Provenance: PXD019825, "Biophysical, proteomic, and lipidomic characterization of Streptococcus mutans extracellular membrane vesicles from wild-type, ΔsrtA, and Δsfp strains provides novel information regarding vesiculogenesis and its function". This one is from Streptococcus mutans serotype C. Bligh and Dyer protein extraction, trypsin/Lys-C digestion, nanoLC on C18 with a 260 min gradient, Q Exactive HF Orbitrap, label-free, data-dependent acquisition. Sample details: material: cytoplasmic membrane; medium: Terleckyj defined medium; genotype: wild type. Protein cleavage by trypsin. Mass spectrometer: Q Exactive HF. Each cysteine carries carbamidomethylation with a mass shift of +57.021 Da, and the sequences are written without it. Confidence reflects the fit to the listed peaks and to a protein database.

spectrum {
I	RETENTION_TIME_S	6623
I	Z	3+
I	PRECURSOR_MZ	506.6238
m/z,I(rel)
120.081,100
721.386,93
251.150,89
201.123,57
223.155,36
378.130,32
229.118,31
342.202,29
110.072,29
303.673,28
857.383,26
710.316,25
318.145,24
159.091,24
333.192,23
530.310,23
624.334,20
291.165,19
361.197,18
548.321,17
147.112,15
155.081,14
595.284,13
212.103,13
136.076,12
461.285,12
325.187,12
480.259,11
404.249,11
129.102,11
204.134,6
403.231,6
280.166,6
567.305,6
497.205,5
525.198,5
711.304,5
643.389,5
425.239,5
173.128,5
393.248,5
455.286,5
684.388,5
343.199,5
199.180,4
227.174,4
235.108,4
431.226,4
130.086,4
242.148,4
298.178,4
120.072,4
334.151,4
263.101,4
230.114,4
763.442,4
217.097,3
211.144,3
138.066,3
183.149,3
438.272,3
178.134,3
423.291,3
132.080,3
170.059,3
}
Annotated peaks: 147.112: y1 | 204.134: y2 | 291.165: y3 | 404.249: y4 | 624.334: y6 | 721.386: y7 | 361.197: y7^2 | 229.118: b2 | 342.202: b3 | 455.286: b4 | 684.388: b6 | 129.102: y1-18 | 130.086: y1-17 | 201.123: a2 | 318.145: internal-PGY | 325.187: internal-LQT-18 | 343.199: internal-LQT | 431.226: internal-LPGY | 136.076: Imm-Y
Interpretation: DLLLQTLPGYLSGK (high)
Modified residues: none; Monoisotopic mass: 1516.8501 Da; Precursor error: -0.3 ppm; Intensity explained: 37%; Bond coverage: 10 of 13; Protein match: Methionyl-tRNA formyltransferase (fmt, Q8DVK4); Protein's organism: Streptococcus mutans; Residues whose order the peaks leave open: D1-L2, Q5-T6, G9-Y10
Apparently also in the isolation window: HLPISIFDDFWK, 3+, precursor 506.60. Ions: 251.150: b2 | 333.192: y2 | 461.285: b4 | 480.259: y3 | 548.321: b5 | 595.284: y4 | 710.316: y5 | 857.383: y6